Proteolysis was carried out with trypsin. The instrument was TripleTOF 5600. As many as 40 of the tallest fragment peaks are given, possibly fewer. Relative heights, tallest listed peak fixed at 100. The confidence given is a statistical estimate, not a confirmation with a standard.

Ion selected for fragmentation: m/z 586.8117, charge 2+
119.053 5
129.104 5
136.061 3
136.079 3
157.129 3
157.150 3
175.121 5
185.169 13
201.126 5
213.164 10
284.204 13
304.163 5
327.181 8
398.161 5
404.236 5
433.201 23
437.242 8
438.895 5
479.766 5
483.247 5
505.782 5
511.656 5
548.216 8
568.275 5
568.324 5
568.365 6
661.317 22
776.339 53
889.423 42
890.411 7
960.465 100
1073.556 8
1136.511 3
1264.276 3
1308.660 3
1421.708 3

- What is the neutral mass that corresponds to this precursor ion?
  Neutral mass = 2 × (m/z − 1.00728) = 1171.609 Da.

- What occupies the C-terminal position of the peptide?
  R = arginine.

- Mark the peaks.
  175.121 [y1], 304.163 [y2], 433.201 [y3], 661.317 [y5], 776.339 [y6], 889.423 [y7], 960.465 [y8], 1073.556 [y9]

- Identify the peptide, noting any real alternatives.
  VLAIDIDEER
ID confidence: high

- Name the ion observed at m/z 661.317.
  At m/z 661.317 the ion is y5, which denotes the last 5 residues (IDEER), charge 1+.

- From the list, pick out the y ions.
  y1, y2, y3, y5, y6, y7, y8 and y9.

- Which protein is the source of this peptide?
  D-glycerate 3-kinase, chloroplastic (GLYK, Q944I4), residues 441 to 450; number of other genes with the same peptide: 2.